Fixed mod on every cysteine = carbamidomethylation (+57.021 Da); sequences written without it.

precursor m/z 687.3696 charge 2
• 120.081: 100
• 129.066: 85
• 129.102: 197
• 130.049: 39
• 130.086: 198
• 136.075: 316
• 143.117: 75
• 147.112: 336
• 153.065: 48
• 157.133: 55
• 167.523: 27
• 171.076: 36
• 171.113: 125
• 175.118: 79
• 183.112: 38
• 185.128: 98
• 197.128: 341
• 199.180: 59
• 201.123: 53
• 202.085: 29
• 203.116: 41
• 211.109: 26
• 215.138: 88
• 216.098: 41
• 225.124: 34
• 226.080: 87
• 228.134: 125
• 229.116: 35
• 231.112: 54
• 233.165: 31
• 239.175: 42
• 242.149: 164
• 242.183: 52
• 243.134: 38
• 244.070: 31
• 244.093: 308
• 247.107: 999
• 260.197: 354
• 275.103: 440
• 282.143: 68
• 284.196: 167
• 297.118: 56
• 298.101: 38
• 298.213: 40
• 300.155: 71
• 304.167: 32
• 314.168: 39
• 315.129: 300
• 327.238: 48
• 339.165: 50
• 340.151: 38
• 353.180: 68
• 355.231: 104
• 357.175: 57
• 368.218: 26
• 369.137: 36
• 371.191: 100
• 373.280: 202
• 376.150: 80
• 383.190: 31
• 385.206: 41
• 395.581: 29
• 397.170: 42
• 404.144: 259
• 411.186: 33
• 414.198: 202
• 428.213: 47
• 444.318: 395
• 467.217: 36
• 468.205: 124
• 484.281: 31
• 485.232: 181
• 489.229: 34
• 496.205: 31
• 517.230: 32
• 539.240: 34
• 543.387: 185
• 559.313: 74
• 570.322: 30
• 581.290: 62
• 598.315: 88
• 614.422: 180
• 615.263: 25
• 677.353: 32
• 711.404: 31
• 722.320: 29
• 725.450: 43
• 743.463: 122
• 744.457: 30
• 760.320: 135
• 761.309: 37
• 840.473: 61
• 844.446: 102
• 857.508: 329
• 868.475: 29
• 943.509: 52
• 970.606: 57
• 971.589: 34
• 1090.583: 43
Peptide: [Gln->pyro-Glu]-QYEINEAVALLK, very high
PTMs: cyclisation to pyroglutamate on the N-terminus
Molecular formula: C63H100N14O20
Monoisotopic mass: 1372.7238 Da
Share of listed intensity explained: 71%
Cleavages seen: 10 of 11
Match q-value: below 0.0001
Protein's organism: Proteus mirabilis
Observed mass: 1372.725 Da
What each peak is:
247.107  a2
275.103  b2
444.318  y4
260.197  y2
147.112  y1
857.508  y8
136.075  immonium Y
244.093  int(NE)
315.129  int(NEA)
404.144  b3
373.280  y3
414.198  int(NEAV)
130.086  y1-NH3
129.102  y1-H2O
543.387  y5
614.422  y6
284.196  int(VAL)
242.149  int(AVA)
760.320  b6
228.134  int(IN)
171.113  int(AV)
743.463  y7
355.231  int(AVAL)
371.191  int(EAVA)
185.128  int(AL)
215.138  int(EI-CO)
226.080  int(NE-H2O)
376.150  a3
143.117  int(AV-CO)
300.155  int(EAV)
282.143  int(EAV-H2O)
840.473  y8-NH3
357.175  int(EIN)
297.118  int(NEA-H2O)
157.133  int(AL-CO)
339.165  int(EIN-H2O)
428.213  int(INEA)
725.450  y7-H2O
216.098  int(NE-CO)
298.213  int(ALL)
243.134  int(EI)
225.124  int(EI-H2O)
517.230  b4

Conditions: Species in the dataset: Candida albicans and Proteus mirabilis HI4320. Sample details: strain: HI4320; medium: KBM cell culture medium; treatment: none (unconditioned medium); time: 5 h. The digestion used trypsin. The mass spectrometer used for acquisition was Q Exactive HF.